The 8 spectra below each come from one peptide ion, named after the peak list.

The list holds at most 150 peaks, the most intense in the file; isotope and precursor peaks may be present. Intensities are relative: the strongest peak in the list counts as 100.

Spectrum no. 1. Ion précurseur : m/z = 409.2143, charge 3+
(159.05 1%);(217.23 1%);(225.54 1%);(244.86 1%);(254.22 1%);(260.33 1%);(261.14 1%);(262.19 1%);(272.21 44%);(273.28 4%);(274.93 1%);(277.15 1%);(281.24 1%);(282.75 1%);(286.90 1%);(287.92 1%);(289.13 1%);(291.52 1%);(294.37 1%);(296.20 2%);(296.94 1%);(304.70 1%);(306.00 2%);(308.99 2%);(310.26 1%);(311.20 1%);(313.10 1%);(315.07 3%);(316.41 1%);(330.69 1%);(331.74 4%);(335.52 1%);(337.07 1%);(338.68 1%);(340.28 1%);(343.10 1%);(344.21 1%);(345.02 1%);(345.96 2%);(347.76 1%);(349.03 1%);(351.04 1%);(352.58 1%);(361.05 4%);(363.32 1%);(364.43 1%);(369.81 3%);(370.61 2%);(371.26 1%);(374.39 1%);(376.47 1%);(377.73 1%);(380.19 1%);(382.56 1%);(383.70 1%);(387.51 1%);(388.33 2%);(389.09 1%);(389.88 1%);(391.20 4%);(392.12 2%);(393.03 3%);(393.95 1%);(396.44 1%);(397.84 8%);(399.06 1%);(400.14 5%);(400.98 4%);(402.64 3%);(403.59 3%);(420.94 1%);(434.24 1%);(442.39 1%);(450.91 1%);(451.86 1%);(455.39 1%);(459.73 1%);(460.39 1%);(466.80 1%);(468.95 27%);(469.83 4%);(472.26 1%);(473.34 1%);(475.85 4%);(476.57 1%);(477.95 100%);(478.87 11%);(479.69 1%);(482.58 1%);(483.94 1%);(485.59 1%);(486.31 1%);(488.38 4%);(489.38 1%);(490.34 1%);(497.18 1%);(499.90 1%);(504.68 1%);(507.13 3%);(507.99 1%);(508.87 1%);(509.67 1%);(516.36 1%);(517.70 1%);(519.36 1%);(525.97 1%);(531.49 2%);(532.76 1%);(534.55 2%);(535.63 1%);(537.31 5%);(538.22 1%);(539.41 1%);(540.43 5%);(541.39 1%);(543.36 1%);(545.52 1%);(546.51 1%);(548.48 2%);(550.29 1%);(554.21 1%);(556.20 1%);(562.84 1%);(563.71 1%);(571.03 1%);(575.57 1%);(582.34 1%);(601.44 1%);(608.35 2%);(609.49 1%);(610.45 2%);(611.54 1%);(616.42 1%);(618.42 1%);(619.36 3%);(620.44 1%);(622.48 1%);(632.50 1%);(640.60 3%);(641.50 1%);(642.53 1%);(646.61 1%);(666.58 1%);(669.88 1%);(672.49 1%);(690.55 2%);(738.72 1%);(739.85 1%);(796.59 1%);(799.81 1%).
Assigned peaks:
272.21 → y2 +PR
488.38 → y4 +TD
534.55 → y9++
315.07 → b3 +TGR
610.45 → b6 +PPT
477.95 → b9++ +QTD
468.95 → b9-H2O++
489.38 → y4 M+1
611.54 → b6 M+1
Best candidate: TGRPPTQTDPR
Assignment confidence: strong, 95%

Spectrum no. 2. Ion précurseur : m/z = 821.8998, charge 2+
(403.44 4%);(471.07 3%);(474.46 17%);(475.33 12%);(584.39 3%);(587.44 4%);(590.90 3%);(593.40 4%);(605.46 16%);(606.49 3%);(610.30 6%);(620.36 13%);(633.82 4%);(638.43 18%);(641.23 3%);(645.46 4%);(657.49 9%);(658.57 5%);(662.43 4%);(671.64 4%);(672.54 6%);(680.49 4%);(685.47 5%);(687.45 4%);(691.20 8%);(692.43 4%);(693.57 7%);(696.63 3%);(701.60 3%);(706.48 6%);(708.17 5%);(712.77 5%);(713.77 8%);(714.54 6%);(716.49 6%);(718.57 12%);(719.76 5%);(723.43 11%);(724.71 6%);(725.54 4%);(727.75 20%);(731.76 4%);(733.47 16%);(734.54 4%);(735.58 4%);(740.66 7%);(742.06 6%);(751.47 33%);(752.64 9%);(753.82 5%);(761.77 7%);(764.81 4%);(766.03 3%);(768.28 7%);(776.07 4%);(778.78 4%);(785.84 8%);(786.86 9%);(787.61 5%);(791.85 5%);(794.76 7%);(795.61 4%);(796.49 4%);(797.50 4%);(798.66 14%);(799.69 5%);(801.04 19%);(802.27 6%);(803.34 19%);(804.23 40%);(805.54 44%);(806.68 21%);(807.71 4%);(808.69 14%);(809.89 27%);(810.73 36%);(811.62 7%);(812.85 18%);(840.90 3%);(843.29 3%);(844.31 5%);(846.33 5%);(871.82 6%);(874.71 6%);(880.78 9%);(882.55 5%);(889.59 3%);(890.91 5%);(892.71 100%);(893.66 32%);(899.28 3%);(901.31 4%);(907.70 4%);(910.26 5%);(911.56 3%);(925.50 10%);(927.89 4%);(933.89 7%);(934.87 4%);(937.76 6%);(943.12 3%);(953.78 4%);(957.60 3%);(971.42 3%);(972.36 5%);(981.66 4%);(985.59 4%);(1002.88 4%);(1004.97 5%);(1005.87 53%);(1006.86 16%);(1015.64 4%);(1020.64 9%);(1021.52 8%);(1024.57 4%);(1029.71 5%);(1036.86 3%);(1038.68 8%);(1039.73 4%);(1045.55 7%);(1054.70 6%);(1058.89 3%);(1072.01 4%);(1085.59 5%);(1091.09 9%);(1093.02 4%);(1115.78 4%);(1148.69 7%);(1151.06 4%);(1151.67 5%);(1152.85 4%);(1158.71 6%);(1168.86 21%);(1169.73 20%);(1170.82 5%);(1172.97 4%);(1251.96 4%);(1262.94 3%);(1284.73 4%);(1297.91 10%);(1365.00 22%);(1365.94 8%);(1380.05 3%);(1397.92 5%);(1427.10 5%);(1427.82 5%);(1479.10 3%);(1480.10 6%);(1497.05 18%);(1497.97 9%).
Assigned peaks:
474.46 → y4
605.46 → y5 +M
718.57 → y6 +L
805.54 → y7 +S
892.71 → y8 +S
1005.87 → y9 +I
1168.86 → y10 +Y
1297.91 → y11 +E
475.33 → b4
638.43 → b5 +Y
751.47 → b6 +I
925.50 → b8 +SS
1038.68 → b9 +L
1169.73 → b10 +M
1284.73 → b11 +D
701.60 → y6-NH3
874.71 → y8-H2O
620.36 → b5-H2O
733.47 → b6-H2O
1020.64 → b9-H2O
1151.67 → b10-H2O
723.43 → a6
606.49 → y5 M+1
719.76 → y6 M+1
734.54 → b6-H2O M+1
752.64 → b6 M+1
806.68 → y7 M+1
893.66 → y8 M+1
1006.86 → y9 M+1
1039.73 → b9 M+1
1152.85 → b10-H2O M+1
1170.82 → b10 M+1
Best candidate: SEEEYISSLMDLVK
Assignment confidence: very strong, 99%

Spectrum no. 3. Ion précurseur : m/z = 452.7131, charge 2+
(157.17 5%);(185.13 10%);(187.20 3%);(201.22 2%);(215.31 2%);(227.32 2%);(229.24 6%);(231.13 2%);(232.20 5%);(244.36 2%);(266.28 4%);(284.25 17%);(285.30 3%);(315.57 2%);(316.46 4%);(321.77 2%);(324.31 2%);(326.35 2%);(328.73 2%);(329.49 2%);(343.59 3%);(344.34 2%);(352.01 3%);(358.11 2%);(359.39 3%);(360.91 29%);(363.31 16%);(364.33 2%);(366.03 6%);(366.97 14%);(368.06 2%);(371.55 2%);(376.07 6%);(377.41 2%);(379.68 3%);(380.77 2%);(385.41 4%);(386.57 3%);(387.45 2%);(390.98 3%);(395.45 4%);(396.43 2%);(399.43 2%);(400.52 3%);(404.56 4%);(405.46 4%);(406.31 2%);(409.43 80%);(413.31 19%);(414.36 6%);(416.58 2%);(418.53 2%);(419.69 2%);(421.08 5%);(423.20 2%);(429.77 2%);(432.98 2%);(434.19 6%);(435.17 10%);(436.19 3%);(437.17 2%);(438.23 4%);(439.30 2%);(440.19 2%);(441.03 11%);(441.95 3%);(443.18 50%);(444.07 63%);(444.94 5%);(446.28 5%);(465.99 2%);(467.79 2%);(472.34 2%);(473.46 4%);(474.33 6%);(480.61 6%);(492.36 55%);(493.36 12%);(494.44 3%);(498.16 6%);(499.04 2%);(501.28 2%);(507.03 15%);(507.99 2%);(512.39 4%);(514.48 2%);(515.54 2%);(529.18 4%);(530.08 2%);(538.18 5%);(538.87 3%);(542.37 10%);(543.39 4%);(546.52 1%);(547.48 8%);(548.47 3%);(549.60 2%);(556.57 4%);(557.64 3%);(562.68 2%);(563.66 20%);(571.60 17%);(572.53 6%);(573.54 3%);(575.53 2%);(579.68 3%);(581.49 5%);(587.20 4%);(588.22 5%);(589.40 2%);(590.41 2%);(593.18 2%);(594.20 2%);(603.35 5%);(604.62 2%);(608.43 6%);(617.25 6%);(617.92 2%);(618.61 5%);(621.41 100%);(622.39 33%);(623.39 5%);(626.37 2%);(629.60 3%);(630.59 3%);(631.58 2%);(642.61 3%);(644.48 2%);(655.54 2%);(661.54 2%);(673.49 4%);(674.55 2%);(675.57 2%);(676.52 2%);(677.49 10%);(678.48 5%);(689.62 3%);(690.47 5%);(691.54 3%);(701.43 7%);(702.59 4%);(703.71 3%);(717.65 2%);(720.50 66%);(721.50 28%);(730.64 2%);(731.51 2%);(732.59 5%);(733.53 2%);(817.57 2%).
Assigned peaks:
232.20 → y2 +GR
363.31 → y3 +M
492.36 → y4 +E
621.41 → y5 +E
720.50 → y6 +V
360.91 → y6++
409.43 → y7++ +P
185.13 → b2 +SP
284.25 → b3 +V
413.31 → b4 +E
542.37 → b5 +E
673.49 → b6 +M
474.33 → y4-H2O
603.35 → y5-H2O
266.28 → b3-H2O
444.07 → prec-H2O++
364.33 → y3 M+1
414.36 → b4 M+1
493.36 → y4 M+1
543.39 → b5 M+1
622.39 → y5 M+1
674.55 → b6 M+1
721.50 → y6 M+1
Best candidate: SPVEEMGR
Assignment confidence: very strong, 99%

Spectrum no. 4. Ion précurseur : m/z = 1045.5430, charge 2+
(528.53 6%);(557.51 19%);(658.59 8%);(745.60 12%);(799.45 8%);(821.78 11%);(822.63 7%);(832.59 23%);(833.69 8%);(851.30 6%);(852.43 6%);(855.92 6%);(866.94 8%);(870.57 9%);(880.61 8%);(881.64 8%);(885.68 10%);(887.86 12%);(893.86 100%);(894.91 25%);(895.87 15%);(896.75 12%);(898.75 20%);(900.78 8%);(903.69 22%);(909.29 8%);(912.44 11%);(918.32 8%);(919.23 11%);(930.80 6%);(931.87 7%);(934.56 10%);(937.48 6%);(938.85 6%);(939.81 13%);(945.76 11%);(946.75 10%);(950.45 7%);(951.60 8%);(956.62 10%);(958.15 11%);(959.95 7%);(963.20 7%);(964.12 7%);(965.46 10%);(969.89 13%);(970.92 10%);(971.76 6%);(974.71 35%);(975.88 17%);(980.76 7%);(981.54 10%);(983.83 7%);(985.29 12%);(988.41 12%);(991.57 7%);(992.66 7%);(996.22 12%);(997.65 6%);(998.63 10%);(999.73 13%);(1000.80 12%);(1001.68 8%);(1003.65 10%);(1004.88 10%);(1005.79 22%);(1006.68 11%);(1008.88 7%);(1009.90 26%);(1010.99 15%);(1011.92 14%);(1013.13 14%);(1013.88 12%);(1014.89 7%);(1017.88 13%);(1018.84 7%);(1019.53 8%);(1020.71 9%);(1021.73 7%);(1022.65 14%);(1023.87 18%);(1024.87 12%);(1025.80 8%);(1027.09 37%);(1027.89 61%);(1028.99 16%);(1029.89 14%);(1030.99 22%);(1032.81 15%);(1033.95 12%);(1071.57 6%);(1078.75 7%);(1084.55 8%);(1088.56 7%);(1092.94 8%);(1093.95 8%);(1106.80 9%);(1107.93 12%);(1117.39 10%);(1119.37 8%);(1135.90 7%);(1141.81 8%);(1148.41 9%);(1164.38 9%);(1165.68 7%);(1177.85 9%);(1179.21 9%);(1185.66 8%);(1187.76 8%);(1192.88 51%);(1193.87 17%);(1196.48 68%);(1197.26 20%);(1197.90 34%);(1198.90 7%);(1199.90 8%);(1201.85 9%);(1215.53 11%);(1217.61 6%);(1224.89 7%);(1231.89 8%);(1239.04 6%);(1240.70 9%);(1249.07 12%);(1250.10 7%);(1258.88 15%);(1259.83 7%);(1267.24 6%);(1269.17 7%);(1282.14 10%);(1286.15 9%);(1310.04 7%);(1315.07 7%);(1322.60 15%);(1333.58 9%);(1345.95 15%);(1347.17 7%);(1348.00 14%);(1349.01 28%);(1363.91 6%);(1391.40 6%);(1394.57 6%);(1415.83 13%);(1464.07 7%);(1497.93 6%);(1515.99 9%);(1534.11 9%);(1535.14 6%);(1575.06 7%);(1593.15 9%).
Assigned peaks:
557.51 → y5
658.59 → y6 +T
745.60 → y7 +S
832.59 → y8 +S
903.69 → y9 +A
974.71 → y10 +A
1192.88 → y12 +FA
1349.01 → y14 +GV
1464.07 → y15 +D
1593.15 → y16 +E
939.81 → y19++ +GDL
799.45 → b8
898.75 → b9 +V
1187.76 → b12 +FAA
1258.88 → b13 +A
1345.95 → b14 +S
1534.11 → b16 +ST
1575.06 → y16-H2O
880.61 → b9-H2O
1515.99 → b16-H2O
833.69 → y8 M+1
975.88 → y10 M+1
1193.87 → y12 M+1
1259.83 → b13 M+1
1535.14 → b16 M+1
Best candidate: LVGDLEDGVFAAASSTPVVSR
Assignment confidence: very strong, 99%

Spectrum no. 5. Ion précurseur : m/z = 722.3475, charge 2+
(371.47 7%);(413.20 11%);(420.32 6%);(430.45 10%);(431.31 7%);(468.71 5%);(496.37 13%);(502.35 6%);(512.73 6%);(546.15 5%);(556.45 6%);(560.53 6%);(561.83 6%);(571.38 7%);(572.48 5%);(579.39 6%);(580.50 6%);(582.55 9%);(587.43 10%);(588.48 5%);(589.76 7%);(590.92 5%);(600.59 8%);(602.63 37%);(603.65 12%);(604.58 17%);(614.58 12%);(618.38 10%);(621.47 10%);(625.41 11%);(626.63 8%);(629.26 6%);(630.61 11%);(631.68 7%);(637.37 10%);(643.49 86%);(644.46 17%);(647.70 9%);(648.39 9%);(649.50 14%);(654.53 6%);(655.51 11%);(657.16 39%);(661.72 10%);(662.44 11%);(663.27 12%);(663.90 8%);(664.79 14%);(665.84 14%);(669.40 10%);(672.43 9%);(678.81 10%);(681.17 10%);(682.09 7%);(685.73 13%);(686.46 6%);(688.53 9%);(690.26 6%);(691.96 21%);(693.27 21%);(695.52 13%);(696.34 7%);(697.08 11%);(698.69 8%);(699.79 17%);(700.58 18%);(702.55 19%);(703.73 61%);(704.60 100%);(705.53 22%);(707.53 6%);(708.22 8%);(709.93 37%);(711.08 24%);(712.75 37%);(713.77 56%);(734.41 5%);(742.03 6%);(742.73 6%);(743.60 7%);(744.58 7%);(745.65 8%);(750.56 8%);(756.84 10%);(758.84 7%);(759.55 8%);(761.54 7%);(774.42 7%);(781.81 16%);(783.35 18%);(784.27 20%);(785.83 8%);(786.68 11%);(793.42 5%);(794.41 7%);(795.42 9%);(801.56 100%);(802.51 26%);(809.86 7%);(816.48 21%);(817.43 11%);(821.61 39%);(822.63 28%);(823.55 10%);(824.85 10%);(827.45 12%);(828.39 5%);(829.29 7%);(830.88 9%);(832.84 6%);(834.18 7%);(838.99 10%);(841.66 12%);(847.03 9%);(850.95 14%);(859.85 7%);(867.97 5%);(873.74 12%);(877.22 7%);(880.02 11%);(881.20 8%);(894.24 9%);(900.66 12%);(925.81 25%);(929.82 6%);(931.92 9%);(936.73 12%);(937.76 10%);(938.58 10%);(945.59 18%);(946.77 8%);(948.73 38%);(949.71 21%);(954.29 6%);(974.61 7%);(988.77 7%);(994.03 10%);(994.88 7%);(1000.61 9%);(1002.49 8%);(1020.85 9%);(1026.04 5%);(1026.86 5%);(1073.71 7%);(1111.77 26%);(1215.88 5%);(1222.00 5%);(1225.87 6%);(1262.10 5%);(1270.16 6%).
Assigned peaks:
496.37 → y4
643.49 → y5 +F
873.74 → y7 +MV
1073.71 → y9 +AE
371.47 → b3 +QEL
571.38 → b5 +AE
702.55 → b6 +M
801.56 → b7 +V
948.73 → b8 +F
1111.77 → b9 +Y
1225.87 → b10 +N
713.77 → prec-H2O++
644.46 → y5 M+1
802.51 → b7 M+1
949.71 → b8 M+1
Best candidate: QELAEMVFYNSI
Assignment confidence: strong, 95%

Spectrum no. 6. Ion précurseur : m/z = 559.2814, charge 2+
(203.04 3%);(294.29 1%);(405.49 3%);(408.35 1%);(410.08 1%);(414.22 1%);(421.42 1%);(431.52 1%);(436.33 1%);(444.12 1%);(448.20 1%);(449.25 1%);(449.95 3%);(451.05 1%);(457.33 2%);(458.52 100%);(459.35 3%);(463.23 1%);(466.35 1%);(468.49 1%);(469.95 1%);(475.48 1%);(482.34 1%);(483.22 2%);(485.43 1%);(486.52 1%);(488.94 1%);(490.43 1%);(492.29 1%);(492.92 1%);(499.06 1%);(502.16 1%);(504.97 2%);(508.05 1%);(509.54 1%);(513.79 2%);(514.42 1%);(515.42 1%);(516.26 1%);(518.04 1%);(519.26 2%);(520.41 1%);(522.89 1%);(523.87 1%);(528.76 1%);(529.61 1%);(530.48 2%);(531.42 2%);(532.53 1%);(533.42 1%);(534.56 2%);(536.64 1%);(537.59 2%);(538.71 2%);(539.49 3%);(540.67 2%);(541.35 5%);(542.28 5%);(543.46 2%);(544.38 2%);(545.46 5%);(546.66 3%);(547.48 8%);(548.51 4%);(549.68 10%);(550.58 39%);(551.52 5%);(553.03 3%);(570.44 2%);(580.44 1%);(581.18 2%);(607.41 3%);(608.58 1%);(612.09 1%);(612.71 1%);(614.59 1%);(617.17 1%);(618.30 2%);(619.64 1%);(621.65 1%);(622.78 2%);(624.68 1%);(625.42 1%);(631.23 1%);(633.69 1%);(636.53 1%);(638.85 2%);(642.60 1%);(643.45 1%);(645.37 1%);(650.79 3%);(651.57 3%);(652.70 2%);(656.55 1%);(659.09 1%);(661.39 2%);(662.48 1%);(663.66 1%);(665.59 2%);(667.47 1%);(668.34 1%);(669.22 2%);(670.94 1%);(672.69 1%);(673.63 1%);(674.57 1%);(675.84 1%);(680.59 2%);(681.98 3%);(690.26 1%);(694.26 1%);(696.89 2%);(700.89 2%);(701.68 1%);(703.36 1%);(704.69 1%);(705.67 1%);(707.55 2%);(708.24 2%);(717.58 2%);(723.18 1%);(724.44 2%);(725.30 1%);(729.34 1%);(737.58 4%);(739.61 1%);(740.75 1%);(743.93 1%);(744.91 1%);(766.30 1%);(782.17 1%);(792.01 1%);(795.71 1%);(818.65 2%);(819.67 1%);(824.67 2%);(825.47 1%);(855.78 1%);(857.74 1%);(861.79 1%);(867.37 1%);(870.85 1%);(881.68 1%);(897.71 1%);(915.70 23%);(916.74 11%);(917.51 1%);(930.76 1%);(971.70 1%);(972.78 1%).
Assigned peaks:
457.33 → y3 +YFK
570.44 → y4 +I
818.65 → y6 +TF
915.70 → y7 +P
458.52 → y7++
203.04 → b2 +SD
661.39 → b6
530.48 → b5-H2O
550.58 → prec-H2O++
662.48 → b6 M+1
819.67 → y6 M+1
916.74 → y7 M+1
Best candidate: SDPTFIYFK
Assignment confidence: strong, 90%

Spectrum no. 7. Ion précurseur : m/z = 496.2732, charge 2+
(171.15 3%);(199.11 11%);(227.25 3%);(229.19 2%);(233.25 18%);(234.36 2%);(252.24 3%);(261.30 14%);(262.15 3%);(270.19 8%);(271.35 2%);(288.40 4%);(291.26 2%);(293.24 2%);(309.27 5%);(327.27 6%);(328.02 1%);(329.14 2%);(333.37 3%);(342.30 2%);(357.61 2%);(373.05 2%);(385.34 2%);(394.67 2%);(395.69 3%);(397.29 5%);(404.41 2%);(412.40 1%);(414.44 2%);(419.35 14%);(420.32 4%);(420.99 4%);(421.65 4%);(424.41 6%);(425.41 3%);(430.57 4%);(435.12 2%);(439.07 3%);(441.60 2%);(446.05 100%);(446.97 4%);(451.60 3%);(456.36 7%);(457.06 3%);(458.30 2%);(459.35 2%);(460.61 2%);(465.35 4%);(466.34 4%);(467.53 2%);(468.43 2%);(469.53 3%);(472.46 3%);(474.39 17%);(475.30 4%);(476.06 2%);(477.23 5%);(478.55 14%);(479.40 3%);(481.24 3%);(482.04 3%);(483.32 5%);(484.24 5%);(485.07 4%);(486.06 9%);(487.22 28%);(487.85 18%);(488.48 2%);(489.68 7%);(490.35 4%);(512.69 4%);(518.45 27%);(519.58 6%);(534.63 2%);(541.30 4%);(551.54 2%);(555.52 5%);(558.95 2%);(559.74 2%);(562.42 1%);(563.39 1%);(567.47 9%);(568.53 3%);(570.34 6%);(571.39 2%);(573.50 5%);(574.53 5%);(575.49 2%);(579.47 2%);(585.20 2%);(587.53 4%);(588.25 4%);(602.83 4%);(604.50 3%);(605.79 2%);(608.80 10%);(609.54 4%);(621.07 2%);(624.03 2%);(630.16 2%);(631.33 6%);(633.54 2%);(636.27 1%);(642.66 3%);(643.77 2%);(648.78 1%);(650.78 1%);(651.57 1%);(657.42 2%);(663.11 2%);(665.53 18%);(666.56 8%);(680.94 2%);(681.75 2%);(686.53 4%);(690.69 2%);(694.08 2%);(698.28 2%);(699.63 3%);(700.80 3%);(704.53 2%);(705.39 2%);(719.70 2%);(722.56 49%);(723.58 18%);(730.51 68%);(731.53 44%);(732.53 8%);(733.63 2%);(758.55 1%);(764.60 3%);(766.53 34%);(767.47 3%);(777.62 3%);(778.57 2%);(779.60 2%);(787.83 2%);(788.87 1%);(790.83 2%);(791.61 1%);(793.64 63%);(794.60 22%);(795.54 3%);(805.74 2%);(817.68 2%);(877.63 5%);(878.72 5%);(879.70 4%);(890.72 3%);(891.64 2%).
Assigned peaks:
288.40 → y2 +LR
419.35 → y3 +M
518.45 → y4 +V
665.53 → y5 +F
722.56 → y6 +G
793.64 → y7 +A
890.72 → y8 +P
446.05 → y8++
199.11 → b2 +TP
327.27 → b4 +AG
474.39 → b5 +F
573.50 → b6 +V
252.24 → b3-H2O
309.27 → b4-H2O
456.36 → b5-H2O
555.52 → b6-H2O
686.53 → b7-H2O
487.22 → prec-H2O++
420.32 → y3 M+1
475.30 → b5 M+1
519.58 → y4 M+1
666.56 → y5 M+1
723.58 → y6 M+1
794.60 → y7 M+1
Best candidate: TPAGFVMLR
Assignment confidence: very strong, 99%

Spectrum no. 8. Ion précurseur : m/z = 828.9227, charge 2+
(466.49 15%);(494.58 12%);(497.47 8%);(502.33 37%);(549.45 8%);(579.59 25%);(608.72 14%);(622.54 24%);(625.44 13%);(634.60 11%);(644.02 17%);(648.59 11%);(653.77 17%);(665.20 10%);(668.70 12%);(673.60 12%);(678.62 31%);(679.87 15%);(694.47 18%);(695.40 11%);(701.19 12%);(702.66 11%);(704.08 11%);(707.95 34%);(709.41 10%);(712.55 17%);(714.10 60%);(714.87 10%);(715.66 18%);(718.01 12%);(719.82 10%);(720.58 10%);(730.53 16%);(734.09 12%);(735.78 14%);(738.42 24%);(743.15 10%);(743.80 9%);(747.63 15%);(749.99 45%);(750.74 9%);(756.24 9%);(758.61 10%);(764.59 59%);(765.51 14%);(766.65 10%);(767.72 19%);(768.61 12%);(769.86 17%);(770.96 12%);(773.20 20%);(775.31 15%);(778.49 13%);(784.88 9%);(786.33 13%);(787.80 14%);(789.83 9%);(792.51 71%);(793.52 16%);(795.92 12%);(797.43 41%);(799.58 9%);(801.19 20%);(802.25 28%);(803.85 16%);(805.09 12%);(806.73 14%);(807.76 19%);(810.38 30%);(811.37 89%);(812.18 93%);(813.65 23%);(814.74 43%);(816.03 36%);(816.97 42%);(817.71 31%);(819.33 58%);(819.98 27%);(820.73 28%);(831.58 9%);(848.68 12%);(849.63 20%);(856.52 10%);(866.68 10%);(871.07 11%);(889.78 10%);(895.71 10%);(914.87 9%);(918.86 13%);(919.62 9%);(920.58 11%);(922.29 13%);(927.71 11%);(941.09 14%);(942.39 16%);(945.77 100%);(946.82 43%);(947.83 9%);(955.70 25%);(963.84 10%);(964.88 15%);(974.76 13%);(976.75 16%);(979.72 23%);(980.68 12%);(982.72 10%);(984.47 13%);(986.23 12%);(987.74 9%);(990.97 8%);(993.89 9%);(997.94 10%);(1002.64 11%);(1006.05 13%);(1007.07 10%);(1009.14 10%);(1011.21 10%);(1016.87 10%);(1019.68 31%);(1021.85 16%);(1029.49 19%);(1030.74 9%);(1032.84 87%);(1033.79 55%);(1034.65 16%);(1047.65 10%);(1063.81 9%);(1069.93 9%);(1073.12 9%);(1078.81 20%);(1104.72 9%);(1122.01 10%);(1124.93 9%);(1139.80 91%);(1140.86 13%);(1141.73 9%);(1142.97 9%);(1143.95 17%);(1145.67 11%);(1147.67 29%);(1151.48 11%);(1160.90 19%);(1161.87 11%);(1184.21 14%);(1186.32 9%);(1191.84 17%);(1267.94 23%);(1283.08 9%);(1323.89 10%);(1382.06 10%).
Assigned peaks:
466.49 → y4
579.59 → y5 +I
678.62 → y6 +V
848.68 → y8 +GI
945.77 → y9 +P
1032.84 → y10 +S
1160.90 → y11 +Q
1323.89 → y12 +Y
497.47 → b4
625.44 → b5 +Q
712.55 → b6 +S
866.68 → b8 +PG
979.72 → b9 +I
1078.81 → b10 +V
1191.84 → b11 +I
694.47 → b6-H2O
946.82 → y9 M+1
980.68 → b9 M+1
1033.79 → y10 M+1
1161.87 → y11 M+1
Best candidate: FGEYQSPGIVIYAGR
Assignment confidence: very strong, 99%

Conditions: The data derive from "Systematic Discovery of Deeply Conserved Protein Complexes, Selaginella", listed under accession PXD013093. Sample origin: Selaginella moellendorffii. Digested with trypsin. Recorded on Orbitrap Fusion Lumos. Fragment masses are of low resolution, good to about 0.5 m/z.